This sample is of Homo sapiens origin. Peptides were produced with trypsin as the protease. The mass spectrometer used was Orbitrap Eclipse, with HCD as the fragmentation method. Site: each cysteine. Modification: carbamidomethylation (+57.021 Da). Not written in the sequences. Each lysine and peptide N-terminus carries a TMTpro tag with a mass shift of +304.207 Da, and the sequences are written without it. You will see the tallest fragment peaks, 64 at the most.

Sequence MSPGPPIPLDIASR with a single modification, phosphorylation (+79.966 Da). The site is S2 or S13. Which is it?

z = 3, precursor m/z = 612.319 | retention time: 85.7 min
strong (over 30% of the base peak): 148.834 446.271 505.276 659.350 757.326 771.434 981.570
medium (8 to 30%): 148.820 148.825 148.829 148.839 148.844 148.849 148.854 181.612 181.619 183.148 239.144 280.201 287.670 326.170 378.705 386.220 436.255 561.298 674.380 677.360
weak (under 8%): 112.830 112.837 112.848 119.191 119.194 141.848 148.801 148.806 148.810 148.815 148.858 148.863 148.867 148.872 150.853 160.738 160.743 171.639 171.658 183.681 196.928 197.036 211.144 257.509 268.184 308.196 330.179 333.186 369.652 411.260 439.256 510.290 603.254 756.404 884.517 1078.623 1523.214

So it is S2: MS(ph)PGPPIPLDIASR. Ion evidence (b4 at 757.326, y7 at 771.434 and y9 at 981.570) fits S2, not S13.

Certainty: 99%
Fragment ions:
m/z 771.434: y7
m/z 659.350: b4-98
m/z 757.326: b4
m/z 505.276: b2-98
m/z 981.570: y9
m/z 446.271: y4
m/z 183.148: int. PI-28
m/z 326.170: int. PLD
m/z 561.298: y5
m/z 386.220: y7^2
m/z 674.380: y6
m/z 436.255: b1
m/z 884.517: y8
m/z 308.196: int. PPI
m/z 603.254: b2
m/z 756.404: b5-98
m/z 211.144: int. PI
m/z 439.256: int. IPLD
m/z 1078.623: y10
m/z 510.290: int. PLDIA
m/z 333.186: y3